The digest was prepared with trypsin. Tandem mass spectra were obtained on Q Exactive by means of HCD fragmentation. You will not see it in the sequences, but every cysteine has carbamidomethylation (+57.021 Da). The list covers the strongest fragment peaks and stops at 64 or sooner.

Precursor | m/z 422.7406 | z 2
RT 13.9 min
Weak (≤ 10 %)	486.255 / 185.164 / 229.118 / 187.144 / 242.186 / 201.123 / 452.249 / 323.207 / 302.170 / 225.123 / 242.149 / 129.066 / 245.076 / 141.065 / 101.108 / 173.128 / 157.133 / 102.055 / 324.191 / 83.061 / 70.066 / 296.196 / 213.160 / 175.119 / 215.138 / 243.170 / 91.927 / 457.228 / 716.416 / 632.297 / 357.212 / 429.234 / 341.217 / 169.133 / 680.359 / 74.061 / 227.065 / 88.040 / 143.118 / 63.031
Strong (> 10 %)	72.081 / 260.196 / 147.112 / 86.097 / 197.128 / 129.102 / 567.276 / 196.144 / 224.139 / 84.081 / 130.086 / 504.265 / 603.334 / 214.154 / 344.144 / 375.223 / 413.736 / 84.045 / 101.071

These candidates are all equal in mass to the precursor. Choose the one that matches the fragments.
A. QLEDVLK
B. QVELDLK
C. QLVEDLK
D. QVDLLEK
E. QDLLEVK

Answer: C, QLVEDLK.

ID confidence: 99%
Matched peaks:
72.081: Imm-V
260.196: y(2)
147.112: y(1)
86.097: Imm-L/I
129.102: y(1)-H2O
567.276: b(5)-H2O
224.139: b(2)-H2O
84.081: Imm-K-NH3
130.086: y(1)-NH3
504.265: y(4)
603.334: y(5)
214.154: a(2)
344.144: int. VED
375.223: y(3)
413.736: p-H2O 2+
84.045: Imm-E-H2O
101.071: a(1)
486.255: y(4)-H2O
185.164: int. LV-CO
229.118: int. VE
242.186: y(2)-H2O
201.123: int. VE-CO
452.249: b(4)-H2O
323.207: b(3)-H2O
302.170: y(5) 2+
225.123: b(2)-NH3
242.149: b(2)
245.076: int. ED
101.108: Imm-K
102.055: Imm-E
324.191: b(3)-NH3
213.160: int. LV
243.170: y(2)-NH3
457.228: int. LVED
716.416: y(6)
357.212: y(3)-H2O
341.217: b(3)
680.359: b(6)-H2O
227.065: int. ED-H2O
88.040: Imm-D